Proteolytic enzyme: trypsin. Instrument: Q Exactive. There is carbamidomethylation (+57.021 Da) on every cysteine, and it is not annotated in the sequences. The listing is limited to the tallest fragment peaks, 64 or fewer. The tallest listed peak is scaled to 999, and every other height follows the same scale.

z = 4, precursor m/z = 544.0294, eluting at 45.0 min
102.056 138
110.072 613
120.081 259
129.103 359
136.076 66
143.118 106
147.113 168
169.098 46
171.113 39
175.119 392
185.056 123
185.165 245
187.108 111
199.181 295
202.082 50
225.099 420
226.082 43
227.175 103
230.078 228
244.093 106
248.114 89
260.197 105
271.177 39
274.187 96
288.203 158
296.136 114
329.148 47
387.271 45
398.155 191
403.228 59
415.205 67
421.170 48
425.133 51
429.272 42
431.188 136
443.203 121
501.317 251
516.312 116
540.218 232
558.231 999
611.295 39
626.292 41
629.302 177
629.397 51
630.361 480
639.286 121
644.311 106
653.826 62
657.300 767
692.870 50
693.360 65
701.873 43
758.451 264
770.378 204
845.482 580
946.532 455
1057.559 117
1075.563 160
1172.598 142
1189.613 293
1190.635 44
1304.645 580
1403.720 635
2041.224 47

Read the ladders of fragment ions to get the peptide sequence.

Taking the precursor at m/z 544.0294 with its charge of 4+, we get a neutral mass of 2172.088 Da.

y fragments, read from the C-terminus, starting with one water and one proton (19.018):
y1 175.119: +156.101 = R
y2 288.203: +113.084 = L/I
y3 387.271: +99.068 = V
y4 501.317: +114.046 = N
y5 630.361: +129.044 = E
y6 758.451: +128.090 = K
y7 845.482: +87.031 = S
y8 946.532: +101.050 = T
y9 1075.563: +129.031 = E
y10 1189.613: +114.050 = N
y11 1304.645: +115.032 = D
y12 1403.720: +99.075 = V
Gap between the last y ion and the whole peptide (MH+): 769.38 = a gap that this step does not resolve

From the N-terminus, the b series, with one proton (1.007) as its origin:
b2 225.099: +224.092 = possibly H + S
b3 296.136: +71.037 = A
b4 443.203: +147.067 = F
b5 558.231: +115.028 = D
b6 657.300: +99.069 = V
b7 770.378: +113.078 = L/I

Partial sequence: {224.092}AFDVLVDNETSKENVLR. Any L could be I.

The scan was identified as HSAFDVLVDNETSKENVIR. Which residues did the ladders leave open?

Gap 224.092 -> HS (224.091)
Its calculated mass is 2172.081 Da, and the precursor gives 2172.088.

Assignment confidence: 99%
Labelled peaks:
102.056  immonium E
110.072  immonium H
120.081  immonium F
175.119  y1
202.082  int DN-CO
225.099  b2
226.082  int NE-H2O
230.078  int DN
244.093  int NE
271.177  y2-NH3
288.203  y2
296.136  b3
329.148  b6(2+)
387.271  y3
421.170  int SAFD
443.203  b4
501.317  y4
540.218  b5-H2O
558.231  b5
629.302  b17(3+)
630.361  y5
639.286  b6-H2O
644.311  y11-NH3(2+)
657.300  b6
693.360  y12-H2O(2+)
758.451  y6
770.378  b7
845.482  y7
946.532  y8
1057.559  y9-H2O
1075.563  y9
1172.598  y10-NH3
1189.613  y10
1304.645  y11
1403.720  y12